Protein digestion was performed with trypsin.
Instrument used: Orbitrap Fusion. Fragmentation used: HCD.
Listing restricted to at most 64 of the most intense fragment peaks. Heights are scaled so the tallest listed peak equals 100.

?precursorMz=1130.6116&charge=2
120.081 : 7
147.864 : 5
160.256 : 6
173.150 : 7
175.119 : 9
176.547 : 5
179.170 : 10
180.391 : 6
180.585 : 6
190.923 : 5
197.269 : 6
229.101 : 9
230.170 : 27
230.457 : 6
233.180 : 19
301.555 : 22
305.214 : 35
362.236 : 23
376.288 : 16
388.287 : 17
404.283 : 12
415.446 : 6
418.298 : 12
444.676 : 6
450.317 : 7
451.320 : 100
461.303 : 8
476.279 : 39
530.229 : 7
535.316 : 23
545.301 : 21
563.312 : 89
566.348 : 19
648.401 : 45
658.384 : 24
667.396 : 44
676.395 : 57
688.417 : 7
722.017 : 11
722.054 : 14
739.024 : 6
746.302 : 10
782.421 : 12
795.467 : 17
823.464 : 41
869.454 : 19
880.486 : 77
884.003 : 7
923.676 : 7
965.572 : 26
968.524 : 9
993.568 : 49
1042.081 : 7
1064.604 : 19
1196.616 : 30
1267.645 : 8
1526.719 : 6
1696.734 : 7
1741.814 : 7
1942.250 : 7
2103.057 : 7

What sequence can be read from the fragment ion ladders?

The precursor has m/z 1130.6116 and charge 2+, which gives a neutral mass of 2259.209 Da.

Beginning at water plus a proton (19.018), read the y ions from the C-terminus:
y1 451.320: +432.302 = K(+304.21)
y2 566.348: +115.028 = D
y3 667.396: +101.048 = T
y4 782.421: +115.025 = D
y5 869.454: +87.033 = S
y6 968.524: +99.070 = V
y8 1196.616: +228.092 = a gap that fits D + L/I, or E + V, or M + P, or N + N (order open)
y9 1267.645: +71.029 = A
MH+ exceeds the last y ion by 992.57, corresponding to an unresolved gap

Series: b; read from: N-terminus; start: a proton (1.007):
b1 362.236: +361.229 = G with the terminal +304.21
b2 476.279: +114.043 = N
b3 563.312: +87.033 = S
b4 676.395: +113.083 = L/I
b5 823.464: +147.069 = F
b6 880.486: +57.022 = G
b7 993.568: +113.082 = L/I
b8 1064.604: +71.036 = A

What the steps support is [TMTpro]-GNSLFGLA[228.092]VSDTDK[TMTpro]; they leave the rest open. L stands for leucine or isoleucine, which have the same mass.

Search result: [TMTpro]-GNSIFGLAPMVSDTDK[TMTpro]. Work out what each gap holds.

Gap 228.092 -> PM (228.093)
Peptide mass: 2259.207 Da (calculated).

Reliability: firm, 99%
Assigned peaks:
| m/z | ion |
|---|---|
| 451.320 | y1 |
| 566.348 | y2 |
| 667.396 | y3 |
| 782.421 | y4 |
| 869.454 | y5 |
| 968.524 | y6 |
| 1196.616 | y8 |
| 1267.645 | y9 |
| 362.236 | b1 |
| 476.279 | b2 |
| 563.312 | b3 |
| 676.395 | b4 |
| 823.464 | b5 |
| 880.486 | b6 |
| 993.568 | b7 |
| 1064.604 | b8 |
| 545.301 | b3-H2O |
| 658.384 | b4-H2O |
| 535.316 | a3 |
| 648.401 | a4 |
| 795.467 | a5 |
| 965.572 | a7 |
| 229.101 | int(PM) |
| 530.229 | int(PMVSD) |
| 120.081 | imm F |
| 305.214 | intact tag |